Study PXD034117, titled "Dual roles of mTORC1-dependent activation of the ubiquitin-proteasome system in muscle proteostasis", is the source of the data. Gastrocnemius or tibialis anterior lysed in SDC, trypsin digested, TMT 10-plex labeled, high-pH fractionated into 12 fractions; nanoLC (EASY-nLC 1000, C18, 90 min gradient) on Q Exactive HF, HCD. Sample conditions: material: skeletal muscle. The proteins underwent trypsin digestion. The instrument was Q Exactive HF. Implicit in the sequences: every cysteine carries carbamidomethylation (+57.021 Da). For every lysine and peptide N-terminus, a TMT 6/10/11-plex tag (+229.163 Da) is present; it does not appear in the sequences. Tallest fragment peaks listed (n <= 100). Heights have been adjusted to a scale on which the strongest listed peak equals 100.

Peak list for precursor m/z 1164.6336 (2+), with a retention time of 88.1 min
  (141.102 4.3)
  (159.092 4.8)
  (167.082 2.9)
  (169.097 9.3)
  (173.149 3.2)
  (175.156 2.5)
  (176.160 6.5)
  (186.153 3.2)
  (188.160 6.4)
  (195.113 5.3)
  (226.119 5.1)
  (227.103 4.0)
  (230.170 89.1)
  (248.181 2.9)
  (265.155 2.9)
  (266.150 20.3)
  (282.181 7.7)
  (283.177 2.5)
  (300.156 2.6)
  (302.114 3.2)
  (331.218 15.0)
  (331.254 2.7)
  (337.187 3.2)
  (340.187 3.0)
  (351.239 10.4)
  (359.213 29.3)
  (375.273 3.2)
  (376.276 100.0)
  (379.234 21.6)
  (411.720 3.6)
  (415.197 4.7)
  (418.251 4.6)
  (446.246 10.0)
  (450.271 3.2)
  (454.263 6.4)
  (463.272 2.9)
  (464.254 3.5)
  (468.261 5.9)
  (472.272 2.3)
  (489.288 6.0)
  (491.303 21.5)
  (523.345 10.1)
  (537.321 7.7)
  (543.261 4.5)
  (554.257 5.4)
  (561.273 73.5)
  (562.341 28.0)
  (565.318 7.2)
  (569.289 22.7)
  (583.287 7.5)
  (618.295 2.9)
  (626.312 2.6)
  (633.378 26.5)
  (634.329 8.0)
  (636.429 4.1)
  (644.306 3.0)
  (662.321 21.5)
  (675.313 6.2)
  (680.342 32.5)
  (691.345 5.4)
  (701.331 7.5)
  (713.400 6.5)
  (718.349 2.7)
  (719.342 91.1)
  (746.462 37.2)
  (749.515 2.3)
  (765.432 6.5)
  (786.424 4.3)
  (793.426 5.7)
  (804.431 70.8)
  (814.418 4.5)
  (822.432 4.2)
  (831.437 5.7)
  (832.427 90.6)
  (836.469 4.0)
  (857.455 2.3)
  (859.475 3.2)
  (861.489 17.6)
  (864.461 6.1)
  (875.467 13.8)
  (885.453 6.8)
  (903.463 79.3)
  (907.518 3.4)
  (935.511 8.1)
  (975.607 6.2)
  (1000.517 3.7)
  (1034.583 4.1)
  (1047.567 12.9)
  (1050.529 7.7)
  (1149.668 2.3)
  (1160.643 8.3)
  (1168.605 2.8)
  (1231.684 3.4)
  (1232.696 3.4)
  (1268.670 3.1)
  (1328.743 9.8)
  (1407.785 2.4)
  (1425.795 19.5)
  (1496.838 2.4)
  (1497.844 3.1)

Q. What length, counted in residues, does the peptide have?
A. 18 residues long.

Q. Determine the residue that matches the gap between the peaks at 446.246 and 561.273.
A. The two peaks differ by 115.027; this matches aspartate (D), residue mass 115.027.

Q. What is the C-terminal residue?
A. K (lysine).

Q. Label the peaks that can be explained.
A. 141.10 internal AP-CO, 159.09 imm(W), 169.10 internal AP, 195.11 internal PP, 230.17 whole tag, 266.15 internal APP, 282.18 internal LAP, 300.16 internal DLA, 302.11 internal WD, 331.22 a1, 337.19 internal APPA, 359.21 b1, 376.28 y1, 379.23 internal LAPP, 415.20 internal LWD, 418.25 a2, 446.25 b2, 468.26 internal PALW, 491.30 y2, 543.26 b3-H2O, 561.27 b3, 562.34 y3, 565.32 internal PPALW, 583.29 internal PALWD, 633.38 y4, 634.33 a4, 644.31 b4-H2O, 662.32 b4, 680.34 internal PPALWD, 691.35 a5, 701.33 b5-H2O, 713.40 y11 2+, 719.34 b5, 746.46 y5, 804.43 a6, 814.42 b6-H2O, 832.43 b6, 861.49 y6, 875.47 a7, 885.45 b7-H2O, 903.46 b7, 1000.52 b8, 1047.57 y7, 1160.64 y8, 1168.61 b10, 1231.68 y9, 1232.70 y9 isotope, 1328.74 y10, 1407.79 y11-H2O, 1425.80 y11, 1496.84 y12, 1497.84 y12 isotope

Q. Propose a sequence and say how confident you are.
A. ESDTGLAPPALWDLAADK
Confidence: high, 99%

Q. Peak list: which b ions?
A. b1, b2, b3, b4, b5, b6, b7, b8 and b10.

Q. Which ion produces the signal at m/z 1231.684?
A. The ion y9 gives the peak at m/z 1231.684; it corresponds to the last 9 residues (ALWDLAADK), charge 1+.

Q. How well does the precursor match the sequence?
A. Expected m/z 1164.6280; deviation +4.8 ppm.

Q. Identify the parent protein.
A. 26S proteasome regulatory subunit 7 (Psmc2, P46471), residues 67 to 84.